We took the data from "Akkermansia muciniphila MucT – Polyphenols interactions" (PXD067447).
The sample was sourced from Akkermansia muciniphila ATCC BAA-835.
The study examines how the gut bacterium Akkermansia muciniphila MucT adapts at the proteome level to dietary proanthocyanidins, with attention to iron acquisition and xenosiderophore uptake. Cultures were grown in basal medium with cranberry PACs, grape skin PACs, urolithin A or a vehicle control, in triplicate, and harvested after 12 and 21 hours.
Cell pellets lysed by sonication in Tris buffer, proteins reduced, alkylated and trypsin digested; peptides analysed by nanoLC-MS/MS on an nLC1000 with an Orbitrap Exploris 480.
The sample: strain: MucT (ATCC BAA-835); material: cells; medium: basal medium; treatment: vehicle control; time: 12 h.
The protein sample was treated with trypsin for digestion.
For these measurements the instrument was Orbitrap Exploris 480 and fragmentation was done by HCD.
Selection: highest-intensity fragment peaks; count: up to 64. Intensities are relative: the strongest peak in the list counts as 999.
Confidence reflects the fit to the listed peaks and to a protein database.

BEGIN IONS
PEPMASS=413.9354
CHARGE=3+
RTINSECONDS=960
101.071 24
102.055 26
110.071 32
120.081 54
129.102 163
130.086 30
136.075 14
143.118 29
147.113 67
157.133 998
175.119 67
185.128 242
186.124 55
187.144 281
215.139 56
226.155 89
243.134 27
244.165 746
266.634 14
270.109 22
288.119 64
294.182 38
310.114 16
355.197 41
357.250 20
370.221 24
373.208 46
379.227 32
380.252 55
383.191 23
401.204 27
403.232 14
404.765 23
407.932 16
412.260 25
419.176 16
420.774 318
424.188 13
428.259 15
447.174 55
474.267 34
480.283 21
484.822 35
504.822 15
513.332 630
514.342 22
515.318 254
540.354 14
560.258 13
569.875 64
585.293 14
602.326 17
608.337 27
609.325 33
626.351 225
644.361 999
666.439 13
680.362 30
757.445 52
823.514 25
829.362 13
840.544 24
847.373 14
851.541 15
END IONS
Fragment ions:
mz,ion
244.165,a3
513.332,y9^2
420.774,y7^2
187.144,a2
175.119,y1
569.875,y10^2
215.139,b2
380.252,y10^3
484.822,y8^2
823.514,y7-17
412.260,y7-17^2
840.544,y7
480.283,b5-17
407.932,precursor-18^3
504.822,y9-17^2
Rank 1: TLGKPSLVLRR, near certain, 99%
Modified residues: none
Elemental formula: C55H102N18O14
Monoisotopic mass: 1238.7823 Da
Precursor error: +1.7 ppm
Share of listed intensity explained: 36%
Bonds covered: 5 of 10
Source protein: tRNA uridine 5-carboxymethylaminomethyl modification enzyme MnmG (mnmG, B2UQB0)
Position in protein: 418-428
Stretches of unproven order: P5-R10
Another precursor seems to contribute: DGHHIAESVFK (3+), giving y1 147.113, y2 294.182, b3 310.114, b4 447.174, b5 560.258, y5 609.325, y6 680.362, b8 847.373